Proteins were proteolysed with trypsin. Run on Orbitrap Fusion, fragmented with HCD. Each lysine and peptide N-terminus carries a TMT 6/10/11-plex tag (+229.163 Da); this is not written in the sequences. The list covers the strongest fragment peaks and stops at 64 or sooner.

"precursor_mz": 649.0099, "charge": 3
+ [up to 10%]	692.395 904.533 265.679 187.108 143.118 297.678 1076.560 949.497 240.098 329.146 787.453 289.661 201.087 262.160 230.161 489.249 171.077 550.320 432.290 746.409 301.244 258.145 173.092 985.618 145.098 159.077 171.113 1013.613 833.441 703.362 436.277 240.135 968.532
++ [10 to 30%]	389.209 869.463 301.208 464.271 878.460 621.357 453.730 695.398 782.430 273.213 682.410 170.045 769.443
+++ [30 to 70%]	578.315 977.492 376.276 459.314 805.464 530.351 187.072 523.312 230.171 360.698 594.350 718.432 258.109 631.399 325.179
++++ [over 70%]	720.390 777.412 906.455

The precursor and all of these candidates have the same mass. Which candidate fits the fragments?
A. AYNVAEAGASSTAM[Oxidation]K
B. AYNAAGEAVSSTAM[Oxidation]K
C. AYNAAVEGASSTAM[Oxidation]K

Best fit: B
b and y ions matched to peaks: 12 for A, 17 for B and 13 for C.

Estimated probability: 99%
Ion assignments: {"143.118": "int AV-CO", "145.098": "int TA-CO", "159.077": "int GE-CO", "171.113": "int AV", "173.092": "int TA", "187.072": "int GE", "187.108": "int VS", "201.087": "int EA", "230.161": "y2-CH4SO++", "230.171": "cleaved tag", "240.098": "int AGE-H2O", "240.135": "int AVS-H2O", "258.109": "int AGE", "258.145": "int AVS", "262.160": "y2++", "265.679": "y3-CH4SO++", "273.213": "a1", "297.678": "y3++", "301.208": "b1", "329.146": "int AAGE", "376.276": "y1", "436.277": "a2", "459.314": "y2-CH4SO", "464.271": "b2", "523.312": "y2", "530.351": "y3-CH4SO", "550.320": "a3", "578.315": "b3", "594.350": "y3", "631.399": "y4-CH4SO", "692.395": "a5", "695.398": "y4", "703.362": "b5-NH3", "718.432": "y5-CH4SO", "720.390": "b5", "777.412": "b6", "782.430": "y5", "805.464": "y6-CH4SO", "869.463": "y6", "878.460": "a7", "904.533": "y7-CH4SO", "906.455": "b7", "949.497": "a8", "968.532": "y7", "977.492": "b8", "1076.560": "b9"}